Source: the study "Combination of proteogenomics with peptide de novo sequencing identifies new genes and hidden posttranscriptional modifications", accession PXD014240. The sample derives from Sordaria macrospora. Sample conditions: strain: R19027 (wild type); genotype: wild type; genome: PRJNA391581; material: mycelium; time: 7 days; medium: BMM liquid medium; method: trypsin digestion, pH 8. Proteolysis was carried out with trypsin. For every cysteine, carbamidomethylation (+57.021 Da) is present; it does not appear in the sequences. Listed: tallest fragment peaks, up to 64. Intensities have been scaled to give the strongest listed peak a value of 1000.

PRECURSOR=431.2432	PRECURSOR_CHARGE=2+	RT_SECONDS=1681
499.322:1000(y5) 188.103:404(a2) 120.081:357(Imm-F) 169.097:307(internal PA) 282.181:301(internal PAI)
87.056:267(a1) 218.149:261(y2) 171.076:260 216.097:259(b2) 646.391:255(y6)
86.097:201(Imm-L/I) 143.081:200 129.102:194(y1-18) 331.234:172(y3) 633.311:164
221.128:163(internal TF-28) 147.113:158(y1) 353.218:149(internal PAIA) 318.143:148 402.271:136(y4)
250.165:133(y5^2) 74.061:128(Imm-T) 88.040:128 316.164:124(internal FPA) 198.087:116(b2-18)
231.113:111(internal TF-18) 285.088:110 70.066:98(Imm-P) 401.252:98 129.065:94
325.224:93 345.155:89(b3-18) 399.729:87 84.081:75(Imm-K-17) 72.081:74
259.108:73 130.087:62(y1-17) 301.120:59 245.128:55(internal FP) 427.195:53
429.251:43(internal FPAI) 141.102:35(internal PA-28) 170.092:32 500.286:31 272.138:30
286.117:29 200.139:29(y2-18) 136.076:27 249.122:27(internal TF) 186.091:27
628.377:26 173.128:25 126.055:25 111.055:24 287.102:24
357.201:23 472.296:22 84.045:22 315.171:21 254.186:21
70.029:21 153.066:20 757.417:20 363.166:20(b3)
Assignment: NTFPAIAK
Confidence in the match: good
PTMs: none
Elemental formula: C40H64N10O11
Calculated mass: 860.4756 Da
Mass error: -4.4 ppm
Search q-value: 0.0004
Protein match: CTLH domain-containing protein (SMACR_04484, A0A8S9A2Z3)
Species: Sordaria macrospora